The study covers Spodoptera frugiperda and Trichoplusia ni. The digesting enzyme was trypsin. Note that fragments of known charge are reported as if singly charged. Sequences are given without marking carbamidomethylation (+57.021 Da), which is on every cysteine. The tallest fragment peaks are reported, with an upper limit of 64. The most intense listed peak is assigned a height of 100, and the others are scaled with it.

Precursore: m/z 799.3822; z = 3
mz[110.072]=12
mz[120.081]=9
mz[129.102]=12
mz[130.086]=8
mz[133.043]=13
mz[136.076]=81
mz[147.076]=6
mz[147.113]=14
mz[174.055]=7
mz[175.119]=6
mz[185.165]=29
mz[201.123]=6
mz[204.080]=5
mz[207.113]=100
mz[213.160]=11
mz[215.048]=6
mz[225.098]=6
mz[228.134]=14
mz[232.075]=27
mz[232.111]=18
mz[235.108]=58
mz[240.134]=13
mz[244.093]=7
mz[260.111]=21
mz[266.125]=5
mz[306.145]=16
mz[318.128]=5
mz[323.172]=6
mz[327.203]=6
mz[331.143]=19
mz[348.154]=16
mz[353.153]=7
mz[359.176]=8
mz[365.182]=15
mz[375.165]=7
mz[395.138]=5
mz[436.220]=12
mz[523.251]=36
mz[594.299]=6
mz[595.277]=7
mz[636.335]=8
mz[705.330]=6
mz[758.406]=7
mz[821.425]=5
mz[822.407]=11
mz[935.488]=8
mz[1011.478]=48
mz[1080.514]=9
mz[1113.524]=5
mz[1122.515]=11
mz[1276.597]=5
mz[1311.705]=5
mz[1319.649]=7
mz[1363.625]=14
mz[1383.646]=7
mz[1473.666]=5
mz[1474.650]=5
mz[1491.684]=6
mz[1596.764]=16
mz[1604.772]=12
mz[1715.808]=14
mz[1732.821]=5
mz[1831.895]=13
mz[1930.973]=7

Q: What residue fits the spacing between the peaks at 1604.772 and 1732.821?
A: The spacing of 128.049 matches glutamine (Q), whose residue mass is 128.059.

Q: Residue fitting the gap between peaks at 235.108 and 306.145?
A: The gap amounts to 71.037; the matching residue is alanine (A) at residue mass 71.037.

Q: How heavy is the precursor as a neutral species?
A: 2395.125 Da, calculated as (m/z − 1.00728) × 3.

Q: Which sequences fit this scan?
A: AYACVVQLQSHQPDYISAW(+31.99)K - highly likely

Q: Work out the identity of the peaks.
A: 147.113 -> y1; 365.182 -> y2; 436.220 -> y3; 523.251 -> y4; 636.335 -> y5; 1011.478 -> y8; 1276.597 -> y10; 1363.625 -> y11; 1491.684 -> y12; 1604.772 -> y13; 1732.821 -> y14; 1831.895 -> y15; 1930.973 -> y16; 235.108 -> b2; 306.145 -> b3; 129.102 -> y1-H2O; 130.086 -> y1-NH3; 348.154 -> y2-NH3; 1122.515 -> y9-NH3; 1473.666 -> y12-H2O; 1474.650 -> y12-NH3; 1715.808 -> y14-NH3; 207.113 -> a2; 201.123 -> IS internal; 204.080 -> AC-CO internal; 225.098 -> SH internal; 228.134 -> VQ internal; 232.075 -> AC internal; 266.125 -> HQ internal; 327.203 -> VVQ internal; 331.143 -> ACV internal; 359.176 -> CVV internal; 395.138 -> YAC internal; 110.072 -> immonium H; 133.043 -> immonium C(cam); 136.076 -> immonium Y

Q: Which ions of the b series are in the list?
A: b2 and b3.

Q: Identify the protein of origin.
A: Probable arginine--tRNA ligase, cytoplasmic (LOC118271999, A0A9R0D8B4, Spodoptera frugiperda), residues 311 to 330; the same sequence is also encoded elsewhere (other genes: 1).